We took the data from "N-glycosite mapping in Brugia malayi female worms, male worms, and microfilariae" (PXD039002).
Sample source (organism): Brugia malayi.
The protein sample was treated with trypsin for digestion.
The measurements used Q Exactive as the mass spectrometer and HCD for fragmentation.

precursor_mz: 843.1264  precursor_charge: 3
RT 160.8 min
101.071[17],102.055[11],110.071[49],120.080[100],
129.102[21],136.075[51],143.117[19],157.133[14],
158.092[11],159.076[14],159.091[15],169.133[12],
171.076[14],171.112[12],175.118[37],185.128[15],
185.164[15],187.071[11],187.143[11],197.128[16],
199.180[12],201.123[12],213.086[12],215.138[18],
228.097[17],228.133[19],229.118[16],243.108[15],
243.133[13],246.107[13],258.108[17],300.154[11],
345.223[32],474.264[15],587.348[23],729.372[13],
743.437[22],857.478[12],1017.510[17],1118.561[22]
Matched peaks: y(1) +R 175.12; y(3) +GI 345.22; y(4) +E 474.26; y(5) +L 587.35; y(7) +GV 743.44; y(8) +N 857.48; y(9) +C(+57.02) 1017.51; y(10) +T 1118.56; b(3) +TSG 246.11; b(8) 729.37; y(1)-NH3 158.09; b(2)-H2O 171.08; b(3)-H2O 228.10; int DAA 258.11; int LDA 300.15; Q immonium 101.07; E immonium 102.06
Match: TSGLLDAALVLNQLTC(+57.02)NGVLEGIR
Confidence: 90%
Calculated monoisotopic mass: 2526.3476 Da | Intensity explained: 38% | Cleavages seen: 10 of 23 | From protein: BMA-UNC-54 (bma-unc-54.2, A0A0K0JD94) | Position in protein: 685-708